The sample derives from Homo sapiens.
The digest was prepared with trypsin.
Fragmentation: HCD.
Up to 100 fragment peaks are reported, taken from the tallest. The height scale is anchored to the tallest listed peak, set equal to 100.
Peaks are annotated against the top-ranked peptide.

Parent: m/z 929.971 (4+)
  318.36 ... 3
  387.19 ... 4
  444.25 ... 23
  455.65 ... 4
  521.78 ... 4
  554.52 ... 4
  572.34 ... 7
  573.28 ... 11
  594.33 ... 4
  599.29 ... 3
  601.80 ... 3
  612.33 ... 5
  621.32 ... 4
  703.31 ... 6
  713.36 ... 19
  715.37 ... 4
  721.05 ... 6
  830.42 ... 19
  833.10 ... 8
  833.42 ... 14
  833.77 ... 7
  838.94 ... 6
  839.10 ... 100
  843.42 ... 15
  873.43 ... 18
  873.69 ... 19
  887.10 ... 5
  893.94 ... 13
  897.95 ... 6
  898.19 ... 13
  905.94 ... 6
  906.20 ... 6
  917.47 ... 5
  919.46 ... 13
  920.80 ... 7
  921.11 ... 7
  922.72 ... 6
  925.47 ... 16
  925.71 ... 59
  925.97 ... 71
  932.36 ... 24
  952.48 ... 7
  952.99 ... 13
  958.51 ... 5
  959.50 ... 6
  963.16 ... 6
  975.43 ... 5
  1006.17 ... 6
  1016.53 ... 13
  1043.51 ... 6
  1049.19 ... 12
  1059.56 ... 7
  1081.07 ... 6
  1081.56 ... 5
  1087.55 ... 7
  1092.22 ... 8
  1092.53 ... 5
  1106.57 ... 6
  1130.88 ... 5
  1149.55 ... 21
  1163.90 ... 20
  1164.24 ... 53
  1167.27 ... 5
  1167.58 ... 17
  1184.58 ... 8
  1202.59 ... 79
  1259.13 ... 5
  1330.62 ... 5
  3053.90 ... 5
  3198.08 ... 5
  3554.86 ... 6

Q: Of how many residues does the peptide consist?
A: 31 residues long.

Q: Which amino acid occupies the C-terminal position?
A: K, that is, lysine.

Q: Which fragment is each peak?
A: 839.10: y21+++ | 1202.59: b10 | 925.97: parent-NH3++++ 13C | 925.71: parent-NH3++++ | 1164.24: y29+++ 13C | 444.25: y4 | 1163.90: y29+++ | 830.42: b7 | 925.47: parent-H2O++++ | 843.42: b14++ | 952.99: y16++ 13C | 1016.53: y17++ | 1049.19: b26+++ | 573.28: b5 | 1184.58: b10-H2O | 1059.56: y9 | 952.48: y16++ | 572.34: y5 | 1087.55: b9 | 959.50: y8 13C | 1006.17: b25+++ | 963.16: b24+++ | 958.51: y8 | 1167.27: b29+++ | 612.33: int. PEEKK | 387.19: int. EKE | 594.33: y10++ | 601.80: b10++

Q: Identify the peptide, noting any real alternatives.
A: VKTEDEKEKDPEEKKEVTEEEKTKEEKPEAK (confidence 0.99)

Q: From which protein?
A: Histone deacetylase 1 (HDAC1, Q13547), residues 443 to 473.